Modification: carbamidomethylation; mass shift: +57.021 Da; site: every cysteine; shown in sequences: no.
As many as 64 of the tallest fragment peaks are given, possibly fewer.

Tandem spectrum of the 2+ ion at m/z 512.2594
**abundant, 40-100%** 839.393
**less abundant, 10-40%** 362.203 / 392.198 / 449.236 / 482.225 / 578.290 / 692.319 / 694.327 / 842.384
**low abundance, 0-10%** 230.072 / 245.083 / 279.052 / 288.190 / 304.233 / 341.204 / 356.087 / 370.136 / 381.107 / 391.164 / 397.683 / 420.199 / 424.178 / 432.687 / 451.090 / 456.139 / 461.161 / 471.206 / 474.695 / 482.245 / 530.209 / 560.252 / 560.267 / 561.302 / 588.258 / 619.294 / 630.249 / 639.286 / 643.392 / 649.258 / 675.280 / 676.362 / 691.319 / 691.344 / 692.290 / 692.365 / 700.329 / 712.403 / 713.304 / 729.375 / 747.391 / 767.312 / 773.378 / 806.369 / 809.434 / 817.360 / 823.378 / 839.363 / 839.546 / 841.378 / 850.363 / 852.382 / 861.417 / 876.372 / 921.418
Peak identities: 839.393 (y8), 692.319 (y7), 449.236 (y5), 362.203 (y4), 391.164 (internal FNE), 420.199 (y8^2+), 560.267 (y6-H2O)
Peptide call: AIFNESGASK
Confidence in the match: strong, 90%
Bond coverage: 4 of 9
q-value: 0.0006
Source protein: Polyprenyl synthetase (BKM63_07270, A0A1J7BWL7)
Residues: 273-282
Stretches of unproven order: A1-I2, N4-E5, G7-K10

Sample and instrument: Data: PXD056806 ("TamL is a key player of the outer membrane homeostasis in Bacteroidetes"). Taxon: Flavobacterium johnsoniae. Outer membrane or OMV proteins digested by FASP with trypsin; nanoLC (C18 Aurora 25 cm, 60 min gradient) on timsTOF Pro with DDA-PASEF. The sample: medium: CYE medium. Protease for the digest: trypsin. Run on timsTOF Pro.